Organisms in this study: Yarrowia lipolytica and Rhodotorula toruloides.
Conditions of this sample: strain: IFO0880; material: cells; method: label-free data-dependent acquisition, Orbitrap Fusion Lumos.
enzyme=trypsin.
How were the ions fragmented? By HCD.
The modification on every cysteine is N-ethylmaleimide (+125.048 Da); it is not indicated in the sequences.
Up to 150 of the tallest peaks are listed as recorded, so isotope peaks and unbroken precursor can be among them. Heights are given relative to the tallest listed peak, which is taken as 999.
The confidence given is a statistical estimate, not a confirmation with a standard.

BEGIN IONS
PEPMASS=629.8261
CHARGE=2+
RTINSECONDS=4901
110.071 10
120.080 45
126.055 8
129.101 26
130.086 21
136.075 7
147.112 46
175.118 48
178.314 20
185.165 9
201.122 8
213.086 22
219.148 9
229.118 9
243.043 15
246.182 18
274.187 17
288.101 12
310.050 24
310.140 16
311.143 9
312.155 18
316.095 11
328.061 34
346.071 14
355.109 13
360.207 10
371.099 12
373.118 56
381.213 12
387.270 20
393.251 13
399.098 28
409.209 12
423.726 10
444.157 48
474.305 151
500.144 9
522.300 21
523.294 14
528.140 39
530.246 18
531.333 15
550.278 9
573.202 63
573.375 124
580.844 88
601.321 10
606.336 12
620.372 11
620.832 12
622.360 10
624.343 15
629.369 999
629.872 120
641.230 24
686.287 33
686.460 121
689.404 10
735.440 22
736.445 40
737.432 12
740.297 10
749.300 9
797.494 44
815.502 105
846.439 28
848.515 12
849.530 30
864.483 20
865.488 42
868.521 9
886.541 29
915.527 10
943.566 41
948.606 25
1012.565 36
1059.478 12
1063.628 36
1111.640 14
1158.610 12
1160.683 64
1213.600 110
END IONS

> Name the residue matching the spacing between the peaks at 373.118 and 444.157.
With a residue mass of 71.037, alanine (A) matches the gap of 71.039.

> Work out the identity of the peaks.
175.12 -> y1 +R; 274.19 -> y2 +V; 387.27 -> y3 +L; 474.31 -> y4 +S; 573.38 -> y5 +V; 686.46 -> y6 +L; 815.50 -> y7 +E; 886.54 -> y8 +A; 943.57 -> y9 +G; 316.10 -> b2 +CS; 373.12 -> b3 +G; 444.16 -> b4 +A; 573.20 -> b5 +E; 686.29 -> b6 +L; 797.49 -> y7-H2O; 868.52 -> y8-H2O; 1012.57 -> y10-H2O; 355.11 -> b3-H2O; 288.10 -> a2; 620.83 -> p-H2O²⁺; 201.12 -> internal SL

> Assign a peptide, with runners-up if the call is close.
{"CSGAELVSLVR": 0.99}

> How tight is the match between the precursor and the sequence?
From the calculated m/z, 629.8266, an error of -0.9 ppm follows.

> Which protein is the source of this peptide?
RHTO0S15e01112g1_1 (RHTO0S_15e01112g, A0A061BCM1, Rhodotorula toruloides), residues 61 to 71; number of other genes with the same peptide: 2.